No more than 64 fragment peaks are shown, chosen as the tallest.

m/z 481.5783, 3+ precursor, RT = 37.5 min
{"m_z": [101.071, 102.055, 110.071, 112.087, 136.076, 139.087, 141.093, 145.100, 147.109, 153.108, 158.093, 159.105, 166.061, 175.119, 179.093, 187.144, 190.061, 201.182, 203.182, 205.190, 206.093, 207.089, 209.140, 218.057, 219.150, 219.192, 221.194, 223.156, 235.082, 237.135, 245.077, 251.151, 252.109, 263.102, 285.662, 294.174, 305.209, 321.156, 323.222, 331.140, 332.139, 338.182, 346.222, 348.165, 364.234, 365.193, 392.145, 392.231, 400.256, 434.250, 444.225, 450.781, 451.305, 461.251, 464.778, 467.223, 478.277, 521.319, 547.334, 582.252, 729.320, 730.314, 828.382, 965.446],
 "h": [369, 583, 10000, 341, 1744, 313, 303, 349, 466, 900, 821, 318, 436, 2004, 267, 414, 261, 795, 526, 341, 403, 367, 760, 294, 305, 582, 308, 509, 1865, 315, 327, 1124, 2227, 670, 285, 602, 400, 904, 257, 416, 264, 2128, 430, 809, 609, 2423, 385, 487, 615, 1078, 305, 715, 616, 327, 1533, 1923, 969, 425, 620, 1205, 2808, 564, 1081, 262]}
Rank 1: NHLLHVFDEYR, probability 0.99
Modified residues: none | Formula: C66H95N19O18 | Mass error: +2.0 ppm | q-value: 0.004 | Order not shown by the fragments: N1-H2
Annotation: [(102.06, "imm. E"), (110.07, "imm. H"), (112.09, "imm. R-NH3"), (136.08, "imm. Y"), (158.09, "y1-NH3"), (175.12, "y1"), (209.14, "HV-CO internal"), (223.16, "HL-CO internal"), (235.08, "b2-NH3"), (237.14, "HV internal"), (245.08, "DE internal"), (251.15, "HL internal"), (252.11, "b2"), (263.10, "FD internal"), (321.16, "y2-NH3"), (338.18, "y2"), (348.17, "b3-NH3"), (364.23, "HLL internal"), (365.19, "b3"), (392.15, "FDE internal"), (461.25, "b4-NH3"), (467.22, "y3"), (478.28, "b4"), (582.25, "y4"), (729.32, "y5"), (828.38, "y6"), (965.45, "y7")]

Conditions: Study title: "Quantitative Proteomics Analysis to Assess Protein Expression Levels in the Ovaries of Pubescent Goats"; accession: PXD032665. Source organism: Capra hircus. Recorded for this sample: strain: Anhui white goat; material: ovary; itraq mix: prepubertal and pubertal ovaries. Digestion: trypsin. Source instrument: Q Exactive HF.